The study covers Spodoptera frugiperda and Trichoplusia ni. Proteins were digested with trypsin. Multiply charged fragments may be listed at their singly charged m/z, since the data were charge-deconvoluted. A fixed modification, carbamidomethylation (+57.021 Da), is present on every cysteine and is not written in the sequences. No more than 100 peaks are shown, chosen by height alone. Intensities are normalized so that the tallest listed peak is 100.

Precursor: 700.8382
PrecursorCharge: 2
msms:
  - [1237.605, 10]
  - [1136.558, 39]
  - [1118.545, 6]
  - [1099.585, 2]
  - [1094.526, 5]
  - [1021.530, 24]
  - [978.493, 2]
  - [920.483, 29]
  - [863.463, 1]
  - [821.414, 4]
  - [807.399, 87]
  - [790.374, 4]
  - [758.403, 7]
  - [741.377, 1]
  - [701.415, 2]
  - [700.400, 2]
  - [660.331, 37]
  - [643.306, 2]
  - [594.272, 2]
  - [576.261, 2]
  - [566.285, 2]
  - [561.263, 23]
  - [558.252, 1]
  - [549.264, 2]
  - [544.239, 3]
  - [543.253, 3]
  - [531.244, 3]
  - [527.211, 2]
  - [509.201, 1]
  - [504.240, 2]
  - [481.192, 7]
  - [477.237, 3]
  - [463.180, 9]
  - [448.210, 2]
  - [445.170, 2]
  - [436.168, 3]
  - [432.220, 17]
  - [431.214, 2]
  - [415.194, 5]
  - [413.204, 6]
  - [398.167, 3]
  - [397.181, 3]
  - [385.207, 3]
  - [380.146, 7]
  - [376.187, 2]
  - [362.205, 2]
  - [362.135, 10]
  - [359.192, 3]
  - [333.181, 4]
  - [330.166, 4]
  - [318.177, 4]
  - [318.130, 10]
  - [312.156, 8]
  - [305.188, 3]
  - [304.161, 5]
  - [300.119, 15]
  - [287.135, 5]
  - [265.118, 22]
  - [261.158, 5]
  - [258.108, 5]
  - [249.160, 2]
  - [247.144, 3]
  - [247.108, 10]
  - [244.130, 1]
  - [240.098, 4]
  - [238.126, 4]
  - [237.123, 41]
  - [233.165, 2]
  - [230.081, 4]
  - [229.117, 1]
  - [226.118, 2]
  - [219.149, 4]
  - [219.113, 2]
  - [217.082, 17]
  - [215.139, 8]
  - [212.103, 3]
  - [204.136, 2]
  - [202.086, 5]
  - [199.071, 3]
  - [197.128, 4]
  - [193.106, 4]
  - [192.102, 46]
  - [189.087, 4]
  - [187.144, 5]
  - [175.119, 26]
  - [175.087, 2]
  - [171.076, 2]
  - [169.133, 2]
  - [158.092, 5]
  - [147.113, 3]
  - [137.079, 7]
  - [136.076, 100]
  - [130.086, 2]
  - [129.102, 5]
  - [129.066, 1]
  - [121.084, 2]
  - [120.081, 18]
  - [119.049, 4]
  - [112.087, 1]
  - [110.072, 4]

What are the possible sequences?
YTDTLFVEQER, probability 99%

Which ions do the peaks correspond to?
y1 at 175.119, y2 at 304.161, y3 at 432.220, y4 at 561.263, y5 at 660.331, y6 at 807.399, y7 at 920.483, y8 at 1021.530, y9 at 1136.558, y10 at 1237.605, b2 at 265.118, b3 at 380.146, b4 at 481.192, b5 at 594.272, y1-NH3 at 158.092, y2-NH3 at 287.135, y3-NH3 at 415.194, y4-H2O at 543.253, y4-NH3 at 544.239, y5-NH3 at 643.306, y6-NH3 at 790.374, y9-H2O at 1118.545, b2-H2O at 247.108, b3-H2O at 362.135, b4-H2O at 463.180, b5-H2O at 576.261, a2 at 237.123, a5 at 566.285, internal TL-CO at 187.144, internal TD-CO at 189.087, internal TL-H2O at 197.128, internal TD-H2O at 199.071, internal TL at 215.139, internal TD at 217.082, internal FV-CO at 219.149, internal VE at 229.117, internal LF-CO at 233.165, internal EQ-H2O at 240.098, internal FV at 247.144, internal EQ at 258.108, internal LF at 261.158, internal TDT-H2O at 300.119, internal DTL-H2O at 312.156, internal TDT at 318.130, internal DTL at 330.166, internal TLF at 362.205, internal FVE at 376.187, internal TDTL at 431.214, internal DTLF at 477.237, imm R-NH3 at 112.087, imm F at 120.081, imm Y at 136.076, imm F M+1 at 121.084, imm Y M+1 at 137.079, a2 M+1 at 238.126